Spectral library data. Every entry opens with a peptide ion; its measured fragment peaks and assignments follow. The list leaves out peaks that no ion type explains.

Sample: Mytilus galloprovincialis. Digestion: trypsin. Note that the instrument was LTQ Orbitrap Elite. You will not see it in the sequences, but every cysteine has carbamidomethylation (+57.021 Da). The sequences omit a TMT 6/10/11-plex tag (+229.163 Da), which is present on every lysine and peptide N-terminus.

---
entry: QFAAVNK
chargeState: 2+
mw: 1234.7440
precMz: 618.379
moz: [120.081,230.170,290.150,330.234,358.228,376.276,473.290,477.301,490.319,505.298,548.338,576.334,589.387,647.371,660.424,731.461,746.438,860.476,878.532,1235.752]
RelativeIntensity: [2,100,5,15,34,21,2,5,22,20,6,27,12,28,23,20,19,5,23,16]
assignment: ["imm(F)","intact tag","int(FAA)","a1","b1","y1","y2-NH3","a2","y2","b2","a3","b3","y3","b4","y4","y5","b5","b6","y6","prec"]
Confidence in the match: 99%

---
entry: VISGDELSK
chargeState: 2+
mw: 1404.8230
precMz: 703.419
moz: [230.170,258.145,301.244,329.239,376.276,389.131,414.328,442.323,463.308,529.356,576.393,586.374,701.404,705.435,802.448,820.458,830.446,877.484,915.530,943.529,946.503,964.516,1030.560,1077.598,1405.827]
RelativeIntensity: [100,3,37,48,19,3,4,16,18,7,11,3,20,16,12,4,17,12,4,9,3,28,5,28,21]
assignment: ["intact tag","int(ISG)","a1","b1","y1","int(SGDE)","a2","b2","y2","b3","y3","b4","b5","y4","y5-H2O","y5","b6","y6","a7","b7","y7-H2O","y7","b8","y8","prec"]
Confidence in the match: 99%

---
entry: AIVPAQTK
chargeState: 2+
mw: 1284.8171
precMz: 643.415
moz: [230.170,273.212,301.207,376.275,386.296,414.291,477.323,513.359,605.381,773.470,872.534]
RelativeIntensity: [99,13,44,23,25,64,15,52,18,100,20]
assignment: ["intact tag","a1","b1","y1","a2","b2","y2","b3","y3","y5","y6"]
Confidence in the match: 99%

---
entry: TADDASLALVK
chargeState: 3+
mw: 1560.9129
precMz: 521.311
moz: [230.170,376.275,475.344,517.282,632.309,772.366,790.376,974.498]
RelativeIntensity: [36,70,49,34,56,100,37,61]
assignment: ["intact tag","y1","y2","b3","b4","b6-H2O","b6","b8"]
Confidence in the match: 99%